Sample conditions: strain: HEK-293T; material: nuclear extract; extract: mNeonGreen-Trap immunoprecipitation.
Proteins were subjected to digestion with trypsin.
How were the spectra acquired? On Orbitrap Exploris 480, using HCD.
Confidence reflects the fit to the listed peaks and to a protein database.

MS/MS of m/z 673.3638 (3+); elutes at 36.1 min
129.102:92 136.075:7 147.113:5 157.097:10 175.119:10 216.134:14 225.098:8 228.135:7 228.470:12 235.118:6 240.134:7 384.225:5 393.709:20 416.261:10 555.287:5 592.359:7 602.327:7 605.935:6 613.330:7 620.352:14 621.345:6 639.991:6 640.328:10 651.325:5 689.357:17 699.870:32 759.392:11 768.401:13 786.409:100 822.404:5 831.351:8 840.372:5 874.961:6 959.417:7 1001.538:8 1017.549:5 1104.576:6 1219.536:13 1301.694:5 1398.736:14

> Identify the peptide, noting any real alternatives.
1. GVLNVHPAASASKPSADQIR: 99%

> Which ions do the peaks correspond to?
m/z 129.102: a_2
m/z 157.097: b_2
m/z 175.119: y_1
m/z 216.134: internal SK
m/z 228.135: internal LN
m/z 235.118: internal HP
m/z 240.134: internal PAA
m/z 384.225: b_4
m/z 393.709: y_7^2
m/z 416.261: y_3
m/z 592.359: a_6
m/z 602.327: y_5
m/z 620.352: b_6
m/z 689.357: y_6
m/z 699.870: y_14^2
m/z 759.392: y_15-H2O^2
m/z 768.401: y_15^2
m/z 786.409: y_7
m/z 874.961: y_17^2
m/z 1001.538: y_9
m/z 1017.549: b_11
m/z 1104.576: b_12
m/z 1398.736: y_14